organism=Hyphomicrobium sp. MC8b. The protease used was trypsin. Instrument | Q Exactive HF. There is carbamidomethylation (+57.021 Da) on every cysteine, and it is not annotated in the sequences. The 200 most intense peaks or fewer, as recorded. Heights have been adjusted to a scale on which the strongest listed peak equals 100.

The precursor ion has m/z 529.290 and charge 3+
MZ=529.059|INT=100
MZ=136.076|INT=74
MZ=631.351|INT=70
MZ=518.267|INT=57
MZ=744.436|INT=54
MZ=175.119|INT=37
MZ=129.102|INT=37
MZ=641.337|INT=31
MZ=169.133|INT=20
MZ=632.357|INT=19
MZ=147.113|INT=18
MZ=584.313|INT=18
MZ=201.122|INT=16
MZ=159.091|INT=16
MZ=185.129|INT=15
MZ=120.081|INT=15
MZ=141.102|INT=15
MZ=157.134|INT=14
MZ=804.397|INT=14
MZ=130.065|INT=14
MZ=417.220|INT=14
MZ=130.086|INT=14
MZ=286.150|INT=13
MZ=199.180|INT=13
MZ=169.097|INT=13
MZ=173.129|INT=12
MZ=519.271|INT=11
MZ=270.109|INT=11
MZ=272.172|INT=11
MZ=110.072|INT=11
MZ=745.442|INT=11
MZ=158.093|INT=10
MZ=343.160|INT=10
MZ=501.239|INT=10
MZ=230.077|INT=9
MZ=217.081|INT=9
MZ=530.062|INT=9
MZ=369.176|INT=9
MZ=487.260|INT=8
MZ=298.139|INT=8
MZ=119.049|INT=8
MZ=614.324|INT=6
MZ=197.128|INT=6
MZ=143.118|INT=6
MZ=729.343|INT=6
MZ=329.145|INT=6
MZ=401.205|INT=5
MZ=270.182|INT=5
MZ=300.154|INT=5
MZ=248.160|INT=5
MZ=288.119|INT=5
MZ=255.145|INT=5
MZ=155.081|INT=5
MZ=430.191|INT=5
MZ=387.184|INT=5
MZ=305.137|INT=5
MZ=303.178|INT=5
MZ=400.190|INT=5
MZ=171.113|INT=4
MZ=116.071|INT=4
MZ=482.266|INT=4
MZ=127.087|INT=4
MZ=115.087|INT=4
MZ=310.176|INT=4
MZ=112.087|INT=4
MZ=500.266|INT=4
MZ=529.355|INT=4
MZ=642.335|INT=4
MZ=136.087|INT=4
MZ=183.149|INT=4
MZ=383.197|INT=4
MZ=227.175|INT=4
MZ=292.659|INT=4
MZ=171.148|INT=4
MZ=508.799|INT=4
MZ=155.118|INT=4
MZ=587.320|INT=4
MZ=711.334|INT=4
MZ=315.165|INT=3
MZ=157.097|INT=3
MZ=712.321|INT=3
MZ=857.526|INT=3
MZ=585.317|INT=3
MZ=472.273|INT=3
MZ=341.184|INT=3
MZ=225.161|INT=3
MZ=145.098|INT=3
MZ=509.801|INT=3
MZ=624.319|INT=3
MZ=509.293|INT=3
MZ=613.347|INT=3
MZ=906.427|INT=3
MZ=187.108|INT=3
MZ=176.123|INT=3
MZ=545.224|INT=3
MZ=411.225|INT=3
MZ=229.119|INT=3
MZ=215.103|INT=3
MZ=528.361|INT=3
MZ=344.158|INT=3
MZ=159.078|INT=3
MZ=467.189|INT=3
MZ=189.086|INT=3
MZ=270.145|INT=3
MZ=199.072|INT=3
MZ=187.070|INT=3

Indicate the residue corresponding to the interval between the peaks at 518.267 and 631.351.
The distance between the peaks is 113.084, which fits the residue mass of leucine or isoleucine (L/I), 113.084.

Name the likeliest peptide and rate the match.
IADTVNDIIITNQR
Est. probability: 99%
Not ruled out: none in contention

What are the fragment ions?
112.087 imm R-NH3, 157.134 a2, 158.093 y1-NH3, 175.119 y1, 176.123 y1 M+1, 185.129 b2, 270.109 int ADT-H2O, 286.150 y2-NH3, 288.119 int ADT, 300.154 b3, 303.178 y2, 315.165 int TVN, 329.145 int VND, 343.160 int NDI, 344.158 int TNQ, 383.197 b4-H2O, 387.184 int ADTV, 400.190 y3-NH3, 401.205 b4, 417.220 y3, 430.191 int DTVN, 482.266 b5-H2O, 500.266 b5, 501.239 y4-NH3, 518.267 y4, 519.271 y4 M+1, 613.347 y5-H2O, 614.324 b6, 631.351 y5, 632.357 y5 M+1, 711.334 b7-H2O, 712.321 b7-NH3, 729.343 b7, 744.436 y6, 745.442 y6 M+1, 857.526 y7

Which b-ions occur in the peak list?
b2, b3, b4, b5, b6 and b7.

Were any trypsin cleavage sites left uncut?
None present.

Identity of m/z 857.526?
The signal at m/z 857.526 corresponds to y7, namely the last 7 residues (IIITNQR), charge 1+.